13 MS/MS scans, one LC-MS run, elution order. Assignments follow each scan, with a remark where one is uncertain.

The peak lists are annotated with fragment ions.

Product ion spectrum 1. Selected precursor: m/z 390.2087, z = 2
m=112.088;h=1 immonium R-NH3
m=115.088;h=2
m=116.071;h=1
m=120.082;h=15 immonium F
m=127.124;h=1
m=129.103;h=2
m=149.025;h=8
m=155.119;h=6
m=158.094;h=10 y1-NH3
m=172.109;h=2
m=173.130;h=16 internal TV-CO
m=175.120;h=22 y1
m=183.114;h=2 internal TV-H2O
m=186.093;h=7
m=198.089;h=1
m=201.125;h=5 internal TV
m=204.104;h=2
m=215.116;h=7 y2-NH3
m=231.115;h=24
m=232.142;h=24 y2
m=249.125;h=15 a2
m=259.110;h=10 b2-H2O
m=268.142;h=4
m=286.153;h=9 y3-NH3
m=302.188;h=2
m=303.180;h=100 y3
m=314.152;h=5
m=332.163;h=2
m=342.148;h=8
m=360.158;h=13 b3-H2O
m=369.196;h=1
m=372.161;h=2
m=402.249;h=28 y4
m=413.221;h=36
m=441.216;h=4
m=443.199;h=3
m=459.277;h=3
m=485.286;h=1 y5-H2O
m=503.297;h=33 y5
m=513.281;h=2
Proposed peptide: EFTVAGR [firm]
PTMs: none | Order not shown by the fragments: E1-F2

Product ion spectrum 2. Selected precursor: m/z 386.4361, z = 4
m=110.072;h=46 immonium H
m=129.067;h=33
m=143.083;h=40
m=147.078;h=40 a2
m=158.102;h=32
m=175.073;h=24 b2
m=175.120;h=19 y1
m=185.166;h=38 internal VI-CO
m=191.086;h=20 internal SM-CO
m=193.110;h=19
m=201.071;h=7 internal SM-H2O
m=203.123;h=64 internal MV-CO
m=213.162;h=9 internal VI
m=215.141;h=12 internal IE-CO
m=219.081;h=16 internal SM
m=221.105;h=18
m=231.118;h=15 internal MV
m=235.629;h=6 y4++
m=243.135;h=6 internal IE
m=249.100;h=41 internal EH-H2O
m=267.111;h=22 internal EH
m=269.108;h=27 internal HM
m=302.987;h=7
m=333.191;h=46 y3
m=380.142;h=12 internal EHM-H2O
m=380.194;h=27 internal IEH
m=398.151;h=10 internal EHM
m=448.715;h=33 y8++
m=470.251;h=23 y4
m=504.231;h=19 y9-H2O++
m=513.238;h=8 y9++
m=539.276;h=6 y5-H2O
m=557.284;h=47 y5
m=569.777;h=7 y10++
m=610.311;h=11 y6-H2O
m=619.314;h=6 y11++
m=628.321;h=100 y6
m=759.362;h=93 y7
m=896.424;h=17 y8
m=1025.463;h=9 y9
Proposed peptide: SSMVIEHMASHGTR [firm]
PTMs: none | Order not shown by the fragments: G12-T13

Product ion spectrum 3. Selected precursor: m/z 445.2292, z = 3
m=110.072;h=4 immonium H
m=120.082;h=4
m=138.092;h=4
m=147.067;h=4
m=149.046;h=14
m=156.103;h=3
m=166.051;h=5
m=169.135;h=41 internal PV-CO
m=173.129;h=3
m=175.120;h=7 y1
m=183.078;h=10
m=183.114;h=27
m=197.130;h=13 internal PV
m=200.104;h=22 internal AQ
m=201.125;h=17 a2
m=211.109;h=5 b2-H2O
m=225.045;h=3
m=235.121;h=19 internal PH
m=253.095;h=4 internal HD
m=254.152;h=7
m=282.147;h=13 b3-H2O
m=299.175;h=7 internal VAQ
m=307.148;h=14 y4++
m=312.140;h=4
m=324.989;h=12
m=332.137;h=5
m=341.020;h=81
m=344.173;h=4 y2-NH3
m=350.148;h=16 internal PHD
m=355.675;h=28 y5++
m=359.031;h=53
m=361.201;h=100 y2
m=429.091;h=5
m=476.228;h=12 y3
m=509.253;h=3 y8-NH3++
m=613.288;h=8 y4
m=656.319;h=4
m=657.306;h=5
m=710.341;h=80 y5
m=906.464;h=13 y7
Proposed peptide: EVAQPVPHDWR [firm]
PTMs: none | Order not shown by the fragments: E1-Q4, P5-V6

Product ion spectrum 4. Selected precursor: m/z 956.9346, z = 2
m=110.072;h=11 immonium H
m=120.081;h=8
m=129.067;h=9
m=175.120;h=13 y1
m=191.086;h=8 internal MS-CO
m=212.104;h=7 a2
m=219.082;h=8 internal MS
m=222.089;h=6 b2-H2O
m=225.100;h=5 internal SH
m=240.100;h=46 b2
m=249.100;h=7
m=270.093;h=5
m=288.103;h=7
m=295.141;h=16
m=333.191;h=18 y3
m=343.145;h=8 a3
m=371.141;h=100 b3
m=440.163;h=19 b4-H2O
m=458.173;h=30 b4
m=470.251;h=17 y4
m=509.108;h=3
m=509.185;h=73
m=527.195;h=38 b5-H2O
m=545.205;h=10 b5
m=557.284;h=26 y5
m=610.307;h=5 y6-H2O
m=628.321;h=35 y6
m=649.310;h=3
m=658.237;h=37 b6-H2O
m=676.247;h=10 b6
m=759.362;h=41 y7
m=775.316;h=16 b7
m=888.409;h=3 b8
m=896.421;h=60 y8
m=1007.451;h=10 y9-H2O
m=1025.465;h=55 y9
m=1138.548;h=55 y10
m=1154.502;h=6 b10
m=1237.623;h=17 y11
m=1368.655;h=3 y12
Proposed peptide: [Gln->pyro-Glu]-QQMSSMVIEHMASHGTR [firm]
PTMs: cyclisation to pyroglutamate on the N-terminus | Order not shown by the fragments: Q1-Q2, G15-T16

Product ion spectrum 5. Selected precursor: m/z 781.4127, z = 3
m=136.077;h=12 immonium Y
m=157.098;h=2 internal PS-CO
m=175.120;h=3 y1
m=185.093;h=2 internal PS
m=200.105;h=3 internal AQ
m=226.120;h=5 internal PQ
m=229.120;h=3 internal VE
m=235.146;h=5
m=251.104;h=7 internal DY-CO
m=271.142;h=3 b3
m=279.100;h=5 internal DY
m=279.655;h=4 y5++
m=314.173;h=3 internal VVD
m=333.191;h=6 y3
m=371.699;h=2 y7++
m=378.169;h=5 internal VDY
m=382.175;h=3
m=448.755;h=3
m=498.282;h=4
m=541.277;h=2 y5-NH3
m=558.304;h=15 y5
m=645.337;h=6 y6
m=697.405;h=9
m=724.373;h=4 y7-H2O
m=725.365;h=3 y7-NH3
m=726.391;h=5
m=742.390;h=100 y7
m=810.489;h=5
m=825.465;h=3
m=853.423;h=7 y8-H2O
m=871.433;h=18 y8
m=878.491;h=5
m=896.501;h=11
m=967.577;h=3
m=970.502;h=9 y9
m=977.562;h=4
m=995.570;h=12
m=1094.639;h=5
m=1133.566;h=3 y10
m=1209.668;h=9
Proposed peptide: AAQLGRKVAVVDYVEPSPQGTR isolated at M+1 [good]
PTMs: none | Order not shown by the fragments: A1-Q3, L4-D12, P18-Q19, G20-T21

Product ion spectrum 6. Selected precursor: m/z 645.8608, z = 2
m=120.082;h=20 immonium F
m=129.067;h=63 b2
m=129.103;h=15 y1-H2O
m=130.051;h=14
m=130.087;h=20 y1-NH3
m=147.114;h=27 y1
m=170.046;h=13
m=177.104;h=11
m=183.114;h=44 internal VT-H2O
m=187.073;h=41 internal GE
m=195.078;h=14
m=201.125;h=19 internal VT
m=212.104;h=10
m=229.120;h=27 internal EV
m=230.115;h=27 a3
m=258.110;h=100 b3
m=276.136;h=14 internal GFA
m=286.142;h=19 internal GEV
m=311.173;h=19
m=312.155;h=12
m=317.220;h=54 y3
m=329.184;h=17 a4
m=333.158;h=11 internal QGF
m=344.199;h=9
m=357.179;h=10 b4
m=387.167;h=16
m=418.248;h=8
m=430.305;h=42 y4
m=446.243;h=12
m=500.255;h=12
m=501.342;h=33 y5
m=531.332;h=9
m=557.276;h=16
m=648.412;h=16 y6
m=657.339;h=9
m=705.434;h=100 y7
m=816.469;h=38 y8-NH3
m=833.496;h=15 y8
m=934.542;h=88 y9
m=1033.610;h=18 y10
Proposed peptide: AGEVTQGFALGIK [firm]
PTMs: none | Order not shown by the fragments: A1-G2, G11-I12

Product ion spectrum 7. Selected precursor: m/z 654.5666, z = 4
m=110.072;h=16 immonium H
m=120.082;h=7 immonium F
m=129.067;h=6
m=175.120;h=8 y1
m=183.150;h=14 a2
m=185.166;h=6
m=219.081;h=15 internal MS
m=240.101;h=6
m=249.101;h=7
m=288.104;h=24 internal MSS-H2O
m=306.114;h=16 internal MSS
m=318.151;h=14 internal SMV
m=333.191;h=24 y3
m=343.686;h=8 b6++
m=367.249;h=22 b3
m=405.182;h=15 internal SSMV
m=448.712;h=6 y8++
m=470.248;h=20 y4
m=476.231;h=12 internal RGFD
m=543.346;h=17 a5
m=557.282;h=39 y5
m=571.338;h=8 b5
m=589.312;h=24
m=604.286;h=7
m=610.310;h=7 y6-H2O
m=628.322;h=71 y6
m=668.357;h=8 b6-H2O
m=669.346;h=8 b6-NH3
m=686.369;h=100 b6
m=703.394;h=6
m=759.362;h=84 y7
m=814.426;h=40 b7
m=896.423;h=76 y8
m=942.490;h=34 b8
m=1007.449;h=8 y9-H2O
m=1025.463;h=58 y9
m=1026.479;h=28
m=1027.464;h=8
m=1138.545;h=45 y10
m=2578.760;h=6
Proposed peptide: PLRGFDQQMSSMVIEHMASHGTR [firm]
PTMs: none | Order not shown by the fragments: P1-R3, G4-F5, M9-V13, G21-T22

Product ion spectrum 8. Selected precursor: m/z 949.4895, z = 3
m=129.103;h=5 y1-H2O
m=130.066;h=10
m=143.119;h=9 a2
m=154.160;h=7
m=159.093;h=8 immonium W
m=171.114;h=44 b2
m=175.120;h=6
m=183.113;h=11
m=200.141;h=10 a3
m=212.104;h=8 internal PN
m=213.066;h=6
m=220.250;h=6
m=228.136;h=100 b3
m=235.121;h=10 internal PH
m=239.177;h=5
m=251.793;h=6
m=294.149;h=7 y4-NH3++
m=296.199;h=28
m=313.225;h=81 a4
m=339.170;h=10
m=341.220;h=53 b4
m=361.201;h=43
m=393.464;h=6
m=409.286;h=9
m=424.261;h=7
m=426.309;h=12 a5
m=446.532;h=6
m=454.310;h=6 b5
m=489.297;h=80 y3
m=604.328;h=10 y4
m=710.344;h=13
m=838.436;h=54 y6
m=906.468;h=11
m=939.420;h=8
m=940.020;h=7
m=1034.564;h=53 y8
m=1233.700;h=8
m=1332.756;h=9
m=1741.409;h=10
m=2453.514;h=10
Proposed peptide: LGGLIQDAPNYGWEVAQPVPHDWRK [good]
PTMs: none | Order not shown by the fragments: L1-G2, Q6-Q17, P18-V19, P20-H21, W23-K25

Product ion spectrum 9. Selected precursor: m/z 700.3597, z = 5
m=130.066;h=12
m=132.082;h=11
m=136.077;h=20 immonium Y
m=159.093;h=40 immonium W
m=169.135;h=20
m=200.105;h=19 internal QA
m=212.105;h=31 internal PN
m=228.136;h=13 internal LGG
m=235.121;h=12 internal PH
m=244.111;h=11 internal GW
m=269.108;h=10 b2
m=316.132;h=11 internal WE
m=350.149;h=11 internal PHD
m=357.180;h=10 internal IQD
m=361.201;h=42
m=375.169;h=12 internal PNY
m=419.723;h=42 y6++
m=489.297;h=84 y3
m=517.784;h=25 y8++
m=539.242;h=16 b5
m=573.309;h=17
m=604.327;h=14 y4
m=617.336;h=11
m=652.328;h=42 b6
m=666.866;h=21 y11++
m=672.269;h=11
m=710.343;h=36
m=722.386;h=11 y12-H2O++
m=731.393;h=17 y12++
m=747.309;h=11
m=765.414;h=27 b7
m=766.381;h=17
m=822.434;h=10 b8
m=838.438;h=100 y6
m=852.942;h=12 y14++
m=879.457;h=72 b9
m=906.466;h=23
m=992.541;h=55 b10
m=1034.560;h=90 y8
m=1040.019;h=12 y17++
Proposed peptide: MHQAALLGGLIQDAPNYGWEVAQPVPHDWRK [firm]
PTMs: none | Order not shown by the fragments: M1-H2, Q3-A5, I11-A14, P15-Y17, G18-W19, V21-Q23, P24-V25, P26-H27, W29-K31

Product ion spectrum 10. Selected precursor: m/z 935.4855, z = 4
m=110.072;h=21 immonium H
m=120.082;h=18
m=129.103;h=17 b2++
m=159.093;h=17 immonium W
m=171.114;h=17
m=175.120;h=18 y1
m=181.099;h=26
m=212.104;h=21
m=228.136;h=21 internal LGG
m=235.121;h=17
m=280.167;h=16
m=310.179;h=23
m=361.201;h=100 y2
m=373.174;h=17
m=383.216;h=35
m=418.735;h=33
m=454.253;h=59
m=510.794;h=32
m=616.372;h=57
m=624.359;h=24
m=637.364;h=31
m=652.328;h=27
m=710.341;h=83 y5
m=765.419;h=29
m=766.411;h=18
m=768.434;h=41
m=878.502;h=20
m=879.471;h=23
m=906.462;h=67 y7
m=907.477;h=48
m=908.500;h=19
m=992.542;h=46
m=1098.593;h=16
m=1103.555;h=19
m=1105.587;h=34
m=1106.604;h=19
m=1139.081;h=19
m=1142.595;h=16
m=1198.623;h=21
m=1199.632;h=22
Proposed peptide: KKLMHQAALLGGLIQDAPNYGWEVAQPVPHDWR [tentative]

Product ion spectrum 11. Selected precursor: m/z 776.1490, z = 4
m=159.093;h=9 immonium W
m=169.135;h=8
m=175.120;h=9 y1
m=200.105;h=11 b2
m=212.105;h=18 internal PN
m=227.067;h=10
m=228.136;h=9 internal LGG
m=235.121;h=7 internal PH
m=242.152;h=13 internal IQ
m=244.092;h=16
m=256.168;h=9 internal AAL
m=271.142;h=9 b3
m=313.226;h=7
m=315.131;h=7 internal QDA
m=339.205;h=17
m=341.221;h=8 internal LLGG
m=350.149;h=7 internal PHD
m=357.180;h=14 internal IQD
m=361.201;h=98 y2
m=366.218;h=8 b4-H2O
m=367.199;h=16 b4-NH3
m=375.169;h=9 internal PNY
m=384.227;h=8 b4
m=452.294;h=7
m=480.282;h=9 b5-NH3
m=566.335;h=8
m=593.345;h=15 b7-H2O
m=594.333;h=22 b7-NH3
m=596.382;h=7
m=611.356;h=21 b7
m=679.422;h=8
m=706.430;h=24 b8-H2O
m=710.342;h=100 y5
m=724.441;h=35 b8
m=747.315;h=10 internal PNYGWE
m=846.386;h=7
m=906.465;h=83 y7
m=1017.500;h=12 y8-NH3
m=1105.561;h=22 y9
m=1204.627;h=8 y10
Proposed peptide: QAALLGGLIQDAPNYGWEVAQPVPHDWR [good]
PTMs: none | Order not shown by the fragments: Q1-A2, L5-G7, I9-E18, A20-Q21, P22-V23, P24-D26

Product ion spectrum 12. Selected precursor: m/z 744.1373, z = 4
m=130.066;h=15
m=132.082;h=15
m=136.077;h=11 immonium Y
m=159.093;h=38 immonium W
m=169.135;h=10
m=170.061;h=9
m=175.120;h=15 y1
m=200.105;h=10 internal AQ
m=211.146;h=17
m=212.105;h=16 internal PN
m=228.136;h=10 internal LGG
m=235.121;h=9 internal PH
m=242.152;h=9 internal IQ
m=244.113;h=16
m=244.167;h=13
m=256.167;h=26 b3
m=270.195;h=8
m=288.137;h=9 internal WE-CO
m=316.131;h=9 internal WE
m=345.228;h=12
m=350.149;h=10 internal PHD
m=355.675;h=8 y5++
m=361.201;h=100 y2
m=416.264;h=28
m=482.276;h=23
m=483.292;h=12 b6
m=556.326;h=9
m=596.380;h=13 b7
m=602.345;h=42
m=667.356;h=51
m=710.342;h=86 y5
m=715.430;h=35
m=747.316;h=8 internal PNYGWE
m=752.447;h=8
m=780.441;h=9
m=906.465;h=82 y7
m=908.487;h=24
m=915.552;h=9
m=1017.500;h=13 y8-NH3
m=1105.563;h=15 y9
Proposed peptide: AALLGGLIQDAPNYGWEVAQPVPHDWR [good]
PTMs: none | Order not shown by the fragments: A1-L3, L4-G6, I8-V18, A19-Q20, P21-V22, P23-D25

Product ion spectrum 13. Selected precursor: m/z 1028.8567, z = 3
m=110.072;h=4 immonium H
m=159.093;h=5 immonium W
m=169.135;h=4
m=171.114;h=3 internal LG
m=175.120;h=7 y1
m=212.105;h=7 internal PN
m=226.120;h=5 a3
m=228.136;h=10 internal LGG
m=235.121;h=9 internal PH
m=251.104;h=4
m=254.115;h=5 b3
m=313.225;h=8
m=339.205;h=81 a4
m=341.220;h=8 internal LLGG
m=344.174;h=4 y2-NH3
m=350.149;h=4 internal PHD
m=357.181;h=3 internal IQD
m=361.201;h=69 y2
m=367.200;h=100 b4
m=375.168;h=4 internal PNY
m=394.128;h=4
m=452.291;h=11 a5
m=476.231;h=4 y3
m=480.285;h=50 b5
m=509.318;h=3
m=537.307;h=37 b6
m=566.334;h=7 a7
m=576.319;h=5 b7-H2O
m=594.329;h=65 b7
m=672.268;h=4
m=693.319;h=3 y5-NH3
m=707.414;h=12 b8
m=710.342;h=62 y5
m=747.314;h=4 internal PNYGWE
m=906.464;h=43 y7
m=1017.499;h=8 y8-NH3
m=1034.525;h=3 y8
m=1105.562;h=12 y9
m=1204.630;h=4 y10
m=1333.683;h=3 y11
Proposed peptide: [Gln->pyro-Glu]-QAALLGGLIQDAPNYGWEVAQPVPHDWR [firm]
PTMs: cyclisation to pyroglutamate on the N-terminus | Order not shown by the fragments: Q1-A3, I9-W17, P22-V23, P24-H25

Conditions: Derived from Homo sapiens. These are HCD spectra.